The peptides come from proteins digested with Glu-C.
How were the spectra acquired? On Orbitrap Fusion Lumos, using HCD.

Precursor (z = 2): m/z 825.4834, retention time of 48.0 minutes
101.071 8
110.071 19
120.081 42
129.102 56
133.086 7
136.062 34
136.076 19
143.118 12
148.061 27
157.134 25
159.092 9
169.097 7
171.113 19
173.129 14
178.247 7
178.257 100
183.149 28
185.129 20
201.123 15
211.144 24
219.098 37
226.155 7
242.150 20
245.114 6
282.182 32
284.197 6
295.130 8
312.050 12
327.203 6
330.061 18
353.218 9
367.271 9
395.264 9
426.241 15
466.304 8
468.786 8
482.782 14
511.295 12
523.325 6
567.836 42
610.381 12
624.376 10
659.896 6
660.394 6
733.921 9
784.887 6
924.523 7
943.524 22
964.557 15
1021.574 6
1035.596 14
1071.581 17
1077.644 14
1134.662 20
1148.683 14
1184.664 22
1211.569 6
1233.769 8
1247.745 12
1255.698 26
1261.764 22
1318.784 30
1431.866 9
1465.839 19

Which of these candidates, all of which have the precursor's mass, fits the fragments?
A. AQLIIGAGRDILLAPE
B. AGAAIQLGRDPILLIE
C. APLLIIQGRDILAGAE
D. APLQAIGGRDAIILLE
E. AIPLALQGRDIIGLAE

Candidate E, AIPLALQGRDIIGLAE. Count of matched b and y ions: 2 for A, 1 for B, 8 for C, 3 for D and 17 for E.

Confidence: very high, 99%
Peak annotations:
* 219.098 = y_2
* 282.182 = b_3
* 1318.784 = b_13
* 148.061 = y_1
* 1255.698 = y_12
* 157.134 = a_2
* 1261.764 = b_12
* 943.524 = y_9
* 1184.664 = y_11
* 242.150 = internal GLA
* 185.129 = b_2
* 1465.839 = y_14
* 1071.581 = y_10
* 1148.683 = b_11
* 1035.596 = b_10
* 1431.866 = b_14
* 395.264 = b_4
* 367.271 = a_4
* 466.304 = b_5
* 1233.769 = a_12
* 101.071 = immonium Q
* 284.197 = internal IIG
* 660.394 = b_13++ isotope
* 523.325 = internal PLALQ
* 659.896 = b_13++